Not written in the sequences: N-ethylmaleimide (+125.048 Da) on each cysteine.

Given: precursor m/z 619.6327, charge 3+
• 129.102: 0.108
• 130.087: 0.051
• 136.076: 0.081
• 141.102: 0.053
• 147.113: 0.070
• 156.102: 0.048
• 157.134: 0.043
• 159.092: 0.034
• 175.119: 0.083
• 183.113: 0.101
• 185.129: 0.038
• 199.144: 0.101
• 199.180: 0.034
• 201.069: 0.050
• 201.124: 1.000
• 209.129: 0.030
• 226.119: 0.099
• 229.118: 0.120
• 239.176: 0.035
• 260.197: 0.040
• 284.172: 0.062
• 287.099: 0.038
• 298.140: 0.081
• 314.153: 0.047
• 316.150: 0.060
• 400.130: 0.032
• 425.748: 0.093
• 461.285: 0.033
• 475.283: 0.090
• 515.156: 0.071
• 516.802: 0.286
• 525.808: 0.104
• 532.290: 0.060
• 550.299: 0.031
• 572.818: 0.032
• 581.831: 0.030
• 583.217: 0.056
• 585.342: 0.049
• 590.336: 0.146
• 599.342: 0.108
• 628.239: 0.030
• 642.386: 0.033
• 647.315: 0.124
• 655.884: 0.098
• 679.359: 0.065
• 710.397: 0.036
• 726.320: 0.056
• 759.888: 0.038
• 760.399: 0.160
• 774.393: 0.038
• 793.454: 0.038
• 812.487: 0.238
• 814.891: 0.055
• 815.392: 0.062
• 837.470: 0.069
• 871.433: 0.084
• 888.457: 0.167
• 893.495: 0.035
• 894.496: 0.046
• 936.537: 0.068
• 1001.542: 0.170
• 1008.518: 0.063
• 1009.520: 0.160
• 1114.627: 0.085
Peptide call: DIDGNCLLQIDTFHK
ID confidence: 99%
Mods: only the fixed ones
Molecular formula: C81H125N21O27S
Precursor error: -0.6 ppm
Bond coverage: 10 of 14
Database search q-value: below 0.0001
Order not shown by the fragments: D3-C6, T12-F13
Fragment annotation:
• 129.102: 0.108 "y1-H2O"
• 130.087: 0.051 "y1-NH3"
• 136.076: 0.081 "unknown"
• 141.102: 0.053 "unknown"
• 147.113: 0.070 "y1"
• 156.102: 0.048 "unknown"
• 157.134: 0.043 "unknown"
• 159.092: 0.034 "unknown"
• 175.119: 0.083 "unknown"
• 183.113: 0.101 "unknown"
• 185.129: 0.038 "unknown"
• 199.144: 0.101 "unknown"
• 199.180: 0.034 "unknown"
• 201.069: 0.050 "unknown"
• 201.124: 1.000 "a2"
• 209.129: 0.030 "unknown"
• 226.119: 0.099 "unknown"
• 229.118: 0.120 "b2"
• 239.176: 0.035 "unknown"
• 260.197: 0.040 "unknown"
• 284.172: 0.062 "y2"
• 287.099: 0.038 "internal-DGN"
• 298.140: 0.081 "unknown"
• 314.153: 0.047 "unknown"
• 316.150: 0.060 "a3"
• 400.130: 0.032 "internal-GNC"
• 425.748: 0.093 "unknown"
• 461.285: 0.033 "unknown"
• 475.283: 0.090 "unknown"
• 515.156: 0.071 "internal-DGNC"
• 516.802: 0.286 "unknown"
• 525.808: 0.104 "unknown"
• 532.290: 0.060 "y4"
• 550.299: 0.031 "unknown"
• 572.818: 0.032 "unknown"
• 581.831: 0.030 "unknown"
• 583.217: 0.056 "unknown"
• 585.342: 0.049 "unknown"
• 590.336: 0.146 "unknown"
• 599.342: 0.108 "unknown"
• 628.239: 0.030 "unknown"
• 642.386: 0.033 "unknown"
• 647.315: 0.124 "y5"
• 655.884: 0.098 "unknown"
• 679.359: 0.065 "unknown"
• 710.397: 0.036 "unknown"
• 726.320: 0.056 "unknown"
• 759.888: 0.038 "unknown"
• 760.399: 0.160 "y6"
• 774.393: 0.038 "unknown"
• 793.454: 0.038 "unknown"
• 812.487: 0.238 "unknown"
• 814.891: 0.055 "y13 2+"
• 815.392: 0.062 "y13 2+ isotope"
• 837.470: 0.069 "unknown"
• 871.433: 0.084 "y14 2+"
• 888.457: 0.167 "y7"
• 893.495: 0.035 "unknown"
• 894.496: 0.046 "unknown"
• 936.537: 0.068 "unknown"
• 1001.542: 0.170 "y8"
• 1008.518: 0.063 "unknown"
• 1009.520: 0.160 "unknown"
• 1114.627: 0.085 "y9"

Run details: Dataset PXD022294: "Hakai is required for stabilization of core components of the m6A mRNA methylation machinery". Biological source: Drosophila melanogaster. Conditions of this sample: strain: S2R+; material: cells; genotype: control knockdown (lacZ dsRNA). Proteolysis: trypsin. Instrument: Q Exactive Plus, HCD.